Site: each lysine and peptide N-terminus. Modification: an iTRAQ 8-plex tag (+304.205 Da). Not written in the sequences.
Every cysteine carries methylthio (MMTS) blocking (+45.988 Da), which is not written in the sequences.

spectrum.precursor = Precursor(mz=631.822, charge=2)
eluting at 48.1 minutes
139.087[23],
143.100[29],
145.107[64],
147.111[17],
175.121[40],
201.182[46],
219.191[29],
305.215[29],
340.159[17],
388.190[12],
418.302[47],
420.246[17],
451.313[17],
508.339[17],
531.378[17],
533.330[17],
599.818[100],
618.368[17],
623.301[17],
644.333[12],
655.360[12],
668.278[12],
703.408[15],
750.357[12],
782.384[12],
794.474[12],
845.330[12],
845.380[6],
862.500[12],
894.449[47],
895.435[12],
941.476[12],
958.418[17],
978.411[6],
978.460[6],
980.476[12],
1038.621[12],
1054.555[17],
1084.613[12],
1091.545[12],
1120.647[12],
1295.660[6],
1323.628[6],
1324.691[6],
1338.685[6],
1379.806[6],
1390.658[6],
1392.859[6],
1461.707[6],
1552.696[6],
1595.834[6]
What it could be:
1. LLCNFM(ox)R, probability 95%
Modifications: oxidation on M6
Chemical formula: C47[13C]7H91N14[15N]O13S3
Calculated mass: 1261.6288 Da
Source protein: Proteasome subunit alpha type-1 (PSMA1, P25786)
Location: 83-89
Species: Homo sapiens
Order taken from the database: C3-F5
Fragment assignments: {"599.818": "p-CH4SO^2+", "418.302": "b1", "175.121": "y1", "531.378": "b2", "623.301": "p-NH3^2+", "845.330": "y6", "941.476": "b5"}

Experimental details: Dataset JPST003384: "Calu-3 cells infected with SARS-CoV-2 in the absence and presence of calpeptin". The sample originates from Homo sapiens. Recorded for this sample: strain: Calu-3; material: cells. The protease used was trypsin. The instrument used was TripleTOF 5600.